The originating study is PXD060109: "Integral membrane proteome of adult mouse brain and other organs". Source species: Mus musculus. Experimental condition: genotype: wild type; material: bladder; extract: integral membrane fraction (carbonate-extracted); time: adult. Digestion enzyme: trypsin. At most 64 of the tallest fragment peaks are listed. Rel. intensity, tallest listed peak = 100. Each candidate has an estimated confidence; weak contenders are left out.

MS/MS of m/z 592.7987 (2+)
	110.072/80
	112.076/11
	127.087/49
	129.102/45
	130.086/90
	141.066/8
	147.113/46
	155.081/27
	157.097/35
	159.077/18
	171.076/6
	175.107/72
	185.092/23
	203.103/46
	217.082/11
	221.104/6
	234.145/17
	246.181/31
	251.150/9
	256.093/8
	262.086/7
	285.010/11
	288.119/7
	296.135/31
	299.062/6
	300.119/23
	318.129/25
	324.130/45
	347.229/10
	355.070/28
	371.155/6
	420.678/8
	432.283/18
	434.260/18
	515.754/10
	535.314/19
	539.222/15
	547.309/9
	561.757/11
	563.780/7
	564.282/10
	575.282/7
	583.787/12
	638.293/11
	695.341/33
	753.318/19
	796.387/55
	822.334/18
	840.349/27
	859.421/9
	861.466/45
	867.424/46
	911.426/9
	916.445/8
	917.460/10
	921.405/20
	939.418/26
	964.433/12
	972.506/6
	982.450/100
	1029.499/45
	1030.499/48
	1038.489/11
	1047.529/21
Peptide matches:
1) HE[+57.0215]SQVDSVVK (prob. 0.70)
2) H[+57.0215]ESQVDSVVK (prob. 0.20)
Localization is not certain.
Organism: Mus musculus
Peak assignments (first sequence):
- 110.072: immonium H
- 129.102: y1-H2O
- 130.086: y1-NH3
- 147.113: y1
- 246.181: y2
- 296.135: a2
- 324.130: b2
- 420.678: b7²⁺
- 432.283: y4
- 515.754: y9-NH3²⁺
- 539.222: b4
- 547.309: y5
- 638.293: b5
- 753.318: b6
- 822.334: b7-H2O
- 840.349: b7
- 861.466: y8
- 911.426: a8
- 921.405: b8-H2O
- 939.418: b8
- 1030.499: y9-NH3
- 1038.489: b9
- 1047.529: y9